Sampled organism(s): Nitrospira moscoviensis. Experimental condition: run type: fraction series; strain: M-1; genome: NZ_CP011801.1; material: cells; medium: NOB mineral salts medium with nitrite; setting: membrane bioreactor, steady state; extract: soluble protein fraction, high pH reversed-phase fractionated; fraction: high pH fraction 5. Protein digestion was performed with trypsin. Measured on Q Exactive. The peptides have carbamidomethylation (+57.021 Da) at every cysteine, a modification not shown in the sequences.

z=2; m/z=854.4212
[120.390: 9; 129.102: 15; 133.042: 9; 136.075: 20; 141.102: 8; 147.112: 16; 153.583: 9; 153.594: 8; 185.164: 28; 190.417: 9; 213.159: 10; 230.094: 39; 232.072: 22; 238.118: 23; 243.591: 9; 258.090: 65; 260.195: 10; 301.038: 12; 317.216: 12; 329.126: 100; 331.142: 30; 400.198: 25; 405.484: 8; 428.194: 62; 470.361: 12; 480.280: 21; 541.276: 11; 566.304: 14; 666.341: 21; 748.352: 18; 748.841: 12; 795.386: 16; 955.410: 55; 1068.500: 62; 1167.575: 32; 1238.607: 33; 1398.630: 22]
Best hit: VLPCAVLCEGEYGLK 99%
Precursor mass error: -5.5 ppm
Explained intensity: 82%
Cleavages seen: 12 of 14
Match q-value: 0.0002
Precursor neutral mass: 1706.828 Da
Residues the ladder does not order: V1-L2, G10-E11
Peak annotations: 129.102 (y(1)-H2O) | 133.042 (imm. C(cam)) | 136.075 (imm. Y) | 147.112 (y(1)) | 185.164 (a(2)) | 213.159 (b(2)) | 230.094 (int(PC-CO)) | 232.072 (int(CA)) | 258.090 (int(PC)) | 260.195 (y(2)) | 317.216 (y(3)) | 329.126 (int(PCA)) | 331.142 (int(CAV)) | 428.194 (int(PCAV)) | 480.280 (y(4)) | 541.276 (b(5)) | 666.341 (y(6)) | 748.352 (y(13)^2) | 795.386 (y(7)) | 955.410 (y(8)) | 1068.500 (y(9)) | 1167.575 (y(10)) | 1238.607 (y(11)) | 1398.630 (y(12))